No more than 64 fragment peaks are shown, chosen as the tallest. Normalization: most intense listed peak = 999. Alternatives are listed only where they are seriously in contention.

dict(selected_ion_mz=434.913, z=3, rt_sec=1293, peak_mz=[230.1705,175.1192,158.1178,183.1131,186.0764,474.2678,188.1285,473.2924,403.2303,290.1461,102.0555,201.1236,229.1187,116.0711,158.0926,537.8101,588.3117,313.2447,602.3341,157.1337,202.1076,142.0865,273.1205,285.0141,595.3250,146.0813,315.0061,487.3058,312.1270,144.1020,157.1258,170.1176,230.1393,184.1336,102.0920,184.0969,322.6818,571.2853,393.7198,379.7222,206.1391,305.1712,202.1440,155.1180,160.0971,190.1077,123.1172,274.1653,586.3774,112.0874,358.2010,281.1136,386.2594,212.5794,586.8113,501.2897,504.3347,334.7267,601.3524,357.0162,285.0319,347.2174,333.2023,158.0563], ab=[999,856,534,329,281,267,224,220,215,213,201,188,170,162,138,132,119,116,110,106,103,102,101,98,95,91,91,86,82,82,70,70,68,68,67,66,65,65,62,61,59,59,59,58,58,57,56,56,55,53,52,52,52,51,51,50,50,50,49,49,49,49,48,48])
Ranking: {"LDK(+229.16)ENAIDR": "uncertain", "LDK(+229.16)ENALDR": "uncertain"}
I/L variants: identical fragment masses.
Observed mass: 1301.717 Da
Marked peaks under the best match:
E immonium 102.0555
R-17 immonium 112.0874
y1-17 158.0926
y1 175.1192
a2 201.1236
b2 229.1187
cleaved tag 230.1705
y2-17 273.1205
y2 290.1461
y3 403.2303
y4 474.2678
y7^2 537.8101
y5-17 571.2853
b3 586.3774
y8-17^2 586.8113
y5 588.3117
y8^2 595.3250
internal-K(+229.16)EN 601.3524
internal-DK(+229.16)E 602.3341

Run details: The sample was prepared from Mus musculus. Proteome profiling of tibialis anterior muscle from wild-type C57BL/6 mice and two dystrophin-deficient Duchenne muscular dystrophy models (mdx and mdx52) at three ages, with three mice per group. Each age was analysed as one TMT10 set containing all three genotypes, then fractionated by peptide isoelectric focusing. Sample details: strain: C57BL/6 background; material: tibialis anterior muscle; health: mixed: healthy and Duchenne muscular dystrophy models; multiplexed genotypes: wild type, mdx, mdx52 (3 mice each); fraction: IEF fraction 15. Digestion of the proteins employed trypsin. Instrument: Q Exactive, HCD.